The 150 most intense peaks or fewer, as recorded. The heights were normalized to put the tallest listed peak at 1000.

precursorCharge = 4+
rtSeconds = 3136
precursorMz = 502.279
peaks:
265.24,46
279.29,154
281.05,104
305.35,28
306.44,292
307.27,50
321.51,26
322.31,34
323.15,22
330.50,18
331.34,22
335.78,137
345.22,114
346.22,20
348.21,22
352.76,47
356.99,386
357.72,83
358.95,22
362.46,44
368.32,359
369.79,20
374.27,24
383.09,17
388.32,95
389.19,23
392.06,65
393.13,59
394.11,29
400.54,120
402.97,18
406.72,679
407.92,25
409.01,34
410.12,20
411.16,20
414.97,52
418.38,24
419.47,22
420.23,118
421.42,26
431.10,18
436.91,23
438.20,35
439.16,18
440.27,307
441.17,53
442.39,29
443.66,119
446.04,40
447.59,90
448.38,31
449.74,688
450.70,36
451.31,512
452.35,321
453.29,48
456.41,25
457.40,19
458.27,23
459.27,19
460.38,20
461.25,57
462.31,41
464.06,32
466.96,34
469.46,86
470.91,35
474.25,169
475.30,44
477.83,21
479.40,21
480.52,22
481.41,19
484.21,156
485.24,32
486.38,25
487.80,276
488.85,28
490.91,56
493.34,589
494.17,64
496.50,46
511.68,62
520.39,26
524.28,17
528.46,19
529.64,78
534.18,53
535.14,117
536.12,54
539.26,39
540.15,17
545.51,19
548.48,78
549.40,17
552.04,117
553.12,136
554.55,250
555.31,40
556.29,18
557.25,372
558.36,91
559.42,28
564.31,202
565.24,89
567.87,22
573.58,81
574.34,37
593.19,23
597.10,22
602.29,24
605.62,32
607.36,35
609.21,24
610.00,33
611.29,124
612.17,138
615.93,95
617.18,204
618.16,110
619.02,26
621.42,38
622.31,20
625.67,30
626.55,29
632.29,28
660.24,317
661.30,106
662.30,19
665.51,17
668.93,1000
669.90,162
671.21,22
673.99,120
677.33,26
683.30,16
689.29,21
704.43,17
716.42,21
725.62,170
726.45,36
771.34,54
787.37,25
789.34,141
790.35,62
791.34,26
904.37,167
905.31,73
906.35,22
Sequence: (tmtpro)-DHIK(tmtpro)DEWEGLR
Posterior probability: 99%
Alternatives: none found
Modifications: a TMTpro tag on the N-terminus and a TMTpro tag on K4 | Monoisotopic mass: 2005.0878 Da | Bonds covered: 8 of 10 | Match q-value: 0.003 | Protein match: RNA helicase aquarius (AQR, O60306) | Protein positions: 547-557 | Taxon: Homo sapiens | Measured neutral mass: 2005.087 Da
Ion assignments: 345.22 -> y3; 474.25 -> y4; 660.24 -> y5; 789.34 -> y6; 904.37 -> y7; 668.93 -> y8++; 725.62 -> y9++; 484.21 -> y9+++; 420.23 -> b1; 557.25 -> b2; 279.29 -> b2++; 335.78 -> b3++; 552.04 -> b4++; 406.72 -> b5+++; 673.99 -> b6++; 449.74 -> b6+++; 421.42 -> b1 iso1; 475.30 -> y4 iso1; 558.36 -> b2 iso1; 661.30 -> y5 iso1; 790.35 -> y6 iso1; 905.31 -> y7 iso1

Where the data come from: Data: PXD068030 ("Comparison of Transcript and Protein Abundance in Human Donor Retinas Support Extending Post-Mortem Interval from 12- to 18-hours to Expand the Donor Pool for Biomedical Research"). The sample was obtained from Homo sapiens. Sample details: material: retina (macular punch inferior to fovea); mixed in multiplex: post-mortem interval 12 h and 18 h, 7 donors; fraction: high pH fraction 22% acetonitrile. Proteins were digested with trypsin. Spectra were recorded on Orbitrap Eclipse using CID fragmentation. Fragment masses are of low resolution, good to about 0.5 m/z.